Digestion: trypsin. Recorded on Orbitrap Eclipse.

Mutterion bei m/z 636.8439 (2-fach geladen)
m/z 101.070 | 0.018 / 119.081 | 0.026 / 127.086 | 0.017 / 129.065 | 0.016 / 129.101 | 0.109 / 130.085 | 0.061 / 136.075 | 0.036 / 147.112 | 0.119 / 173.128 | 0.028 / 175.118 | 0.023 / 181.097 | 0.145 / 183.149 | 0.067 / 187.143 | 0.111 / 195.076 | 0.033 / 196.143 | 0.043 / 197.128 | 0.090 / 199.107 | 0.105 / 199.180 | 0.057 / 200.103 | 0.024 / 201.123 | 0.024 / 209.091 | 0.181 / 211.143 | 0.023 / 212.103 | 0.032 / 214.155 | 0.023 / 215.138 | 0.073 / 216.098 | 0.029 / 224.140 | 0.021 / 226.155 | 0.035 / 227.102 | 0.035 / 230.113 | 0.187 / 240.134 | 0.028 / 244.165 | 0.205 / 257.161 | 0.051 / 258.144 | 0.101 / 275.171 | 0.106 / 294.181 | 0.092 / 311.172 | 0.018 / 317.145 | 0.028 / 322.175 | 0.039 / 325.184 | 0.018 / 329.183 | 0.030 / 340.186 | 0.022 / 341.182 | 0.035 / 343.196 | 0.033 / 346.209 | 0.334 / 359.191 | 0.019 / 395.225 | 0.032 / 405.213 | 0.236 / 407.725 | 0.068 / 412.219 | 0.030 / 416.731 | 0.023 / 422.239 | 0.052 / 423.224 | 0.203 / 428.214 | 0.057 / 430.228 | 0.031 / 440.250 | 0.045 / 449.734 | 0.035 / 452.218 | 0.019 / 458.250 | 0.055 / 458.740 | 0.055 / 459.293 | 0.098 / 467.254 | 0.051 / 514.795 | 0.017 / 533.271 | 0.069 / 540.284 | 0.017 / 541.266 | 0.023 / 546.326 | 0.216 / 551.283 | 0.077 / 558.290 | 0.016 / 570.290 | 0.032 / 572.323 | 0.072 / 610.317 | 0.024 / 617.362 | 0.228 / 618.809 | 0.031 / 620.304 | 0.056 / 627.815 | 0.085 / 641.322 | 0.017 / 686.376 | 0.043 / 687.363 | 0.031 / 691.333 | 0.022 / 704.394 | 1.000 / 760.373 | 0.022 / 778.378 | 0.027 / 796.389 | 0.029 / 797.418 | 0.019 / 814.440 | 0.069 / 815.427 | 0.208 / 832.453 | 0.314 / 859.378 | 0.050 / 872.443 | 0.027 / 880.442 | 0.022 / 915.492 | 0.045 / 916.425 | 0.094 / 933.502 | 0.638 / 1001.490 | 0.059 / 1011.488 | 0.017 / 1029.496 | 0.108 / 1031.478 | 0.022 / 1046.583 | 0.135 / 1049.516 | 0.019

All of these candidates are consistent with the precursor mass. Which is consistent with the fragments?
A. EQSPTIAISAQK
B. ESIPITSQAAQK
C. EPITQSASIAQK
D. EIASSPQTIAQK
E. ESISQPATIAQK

C
Looking at matched b and y ions, we get 6 for A, 4 for B, 15 for C, 5 for D and 5 for E.

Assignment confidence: 0.99
Peaks accounted for:
  101.070 Imm-Q
  129.101 y1-H2O
  130.085 y1-NH3
  147.112 y1
  173.128 internal SI-CO
  183.149 internal PI-CO
  187.143 internal IT-CO
  197.128 internal IT-H2O
  199.107 a2
  200.103 internal AQ
  201.123 internal SI
  209.091 b2-H2O
  211.143 internal PI
  212.103 internal TQ-H2O
  215.138 internal IT
  216.098 internal QS
  227.102 b2
  230.113 internal TQ
  257.161 y2-H2O
  258.144 y2-NH3
  275.171 y2
  317.145 internal TQS
  322.175 b3-H2O
  329.183 y3-NH3
  340.186 b3
  343.196 internal ITQ
  346.209 y3
  359.191 internal SASI
  407.725 y8-H2O²⁺
  416.731 y8²⁺
  423.224 b4-H2O
  430.228 internal ITQS
  440.250 internal PITQ
  458.250 y9-H2O²⁺
  458.740 y9-NH3²⁺
  459.293 y4
  467.254 y9²⁺
  514.795 y10-H2O²⁺
  546.326 y5
  551.283 b5-H2O
  572.323 y11²⁺
  617.362 y6
  687.363 y7-NH3
  704.394 y7
  796.389 b8-H2O
  814.440 y8-H2O
  815.427 y8-NH3
  832.453 y8
  915.492 y9-H2O
  933.502 y9
  1046.583 y10